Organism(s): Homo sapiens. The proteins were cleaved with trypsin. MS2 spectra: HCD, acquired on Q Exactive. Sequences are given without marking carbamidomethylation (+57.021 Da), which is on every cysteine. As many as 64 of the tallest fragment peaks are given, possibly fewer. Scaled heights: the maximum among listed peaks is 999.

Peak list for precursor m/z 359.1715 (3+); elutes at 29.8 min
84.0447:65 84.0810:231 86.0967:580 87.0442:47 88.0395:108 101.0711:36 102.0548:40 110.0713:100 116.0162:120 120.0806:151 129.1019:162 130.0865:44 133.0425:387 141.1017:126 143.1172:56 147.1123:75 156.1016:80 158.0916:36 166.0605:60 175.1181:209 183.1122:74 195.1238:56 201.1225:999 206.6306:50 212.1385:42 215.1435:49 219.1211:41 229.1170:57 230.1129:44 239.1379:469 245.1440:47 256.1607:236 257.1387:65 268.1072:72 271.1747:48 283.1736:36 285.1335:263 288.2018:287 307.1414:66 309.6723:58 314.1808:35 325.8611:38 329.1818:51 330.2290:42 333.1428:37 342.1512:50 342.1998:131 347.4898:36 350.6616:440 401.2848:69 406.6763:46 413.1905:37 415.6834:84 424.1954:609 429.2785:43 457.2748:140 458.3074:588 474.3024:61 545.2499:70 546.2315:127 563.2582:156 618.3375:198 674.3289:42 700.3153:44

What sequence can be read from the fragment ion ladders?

The neutral mass of the precursor (m/z 359.1715, 3+) is 1074.493 Da.

The y ions, taken from the C-terminus, build up from water plus a proton (19.018):
y1 147.1123: +128.0945 = K
y2 307.1414: +160.0291 = C(+57.02)
y4 563.2582: +256.1168 = a mass that would fit Q + Q
y5 700.3153: +137.0571 = H
Gap from the last y ion to MH+: 375.18 = a gap of unknown composition

Reading, N- to C-terminus: [gap 375.18]H[gap 256.1168]CK (unresolved stretches are given as masses).

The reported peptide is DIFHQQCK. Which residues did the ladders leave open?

375.18: DIF, 375.179 by calculation
256.1168: QQ, 256.117 by calculation
The whole peptide comes to 1074.492 Da, against 1074.493 measured.

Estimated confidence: confident
Ion assignments: 147.1123 (y1 +K), 307.1414 (y2 +C), 563.2582 (y4 +QQ), 700.3153 (y5 +H), 350.6616 (y5++), 424.1954 (y6++ +F), 229.1170 (b2 +DI), 129.1019 (y1-H2O), 130.0865 (y1-NH3), 545.2499 (y4-H2O), 546.2315 (y4-NH3), 342.1512 (y5-NH3++), 415.6834 (y6-NH3++), 88.0395 (a1), 201.1225 (a2), 257.1387 (internal FH-CO), 285.1335 (internal FH), 413.1905 (internal FHQ), 84.0447 (Q-NH3 immonium), 84.0810 (K-NH3 immonium), 86.0967 (L/I immonium), 101.0711 (Q immonium), 110.0713 (H immonium), 120.0806 (F immonium), 133.0425 (C(cam) immonium)